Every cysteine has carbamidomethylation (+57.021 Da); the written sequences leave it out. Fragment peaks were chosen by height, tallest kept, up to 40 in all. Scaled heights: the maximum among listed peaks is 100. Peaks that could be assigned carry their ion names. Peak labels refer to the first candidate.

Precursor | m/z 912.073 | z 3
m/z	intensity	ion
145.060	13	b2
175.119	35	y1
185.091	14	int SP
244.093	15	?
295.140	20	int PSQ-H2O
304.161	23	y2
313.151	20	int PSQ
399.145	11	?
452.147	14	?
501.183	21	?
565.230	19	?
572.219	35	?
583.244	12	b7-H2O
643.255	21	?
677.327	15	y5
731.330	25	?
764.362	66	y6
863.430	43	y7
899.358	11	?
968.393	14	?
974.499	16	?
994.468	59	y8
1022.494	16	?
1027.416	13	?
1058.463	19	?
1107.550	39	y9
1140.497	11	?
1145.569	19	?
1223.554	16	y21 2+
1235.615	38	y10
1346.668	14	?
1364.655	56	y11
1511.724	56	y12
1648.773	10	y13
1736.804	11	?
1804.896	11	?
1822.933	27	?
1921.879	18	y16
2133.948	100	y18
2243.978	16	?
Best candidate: GSGSPSQPDADSHFEQLMVSMLEER
Reliability: confident, 99%
Modifications: none
Chemical formula: C113H176N32O43S2
Matched intensity: 64%
Bonds covered: 15 of 24
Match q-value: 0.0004

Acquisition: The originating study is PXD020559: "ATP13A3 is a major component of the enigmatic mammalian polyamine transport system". The sample originates from Cricetulus griseus. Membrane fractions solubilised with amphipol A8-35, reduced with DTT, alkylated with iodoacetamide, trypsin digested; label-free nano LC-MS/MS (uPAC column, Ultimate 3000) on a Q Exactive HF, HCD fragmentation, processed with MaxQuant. Sample details: strain: CHO cells; material: cells; extract: membrane fraction. Proteins were proteolysed with trypsin. Acquisition was done on Q Exactive HF. Note that fragments of known charge are reported as if singly charged.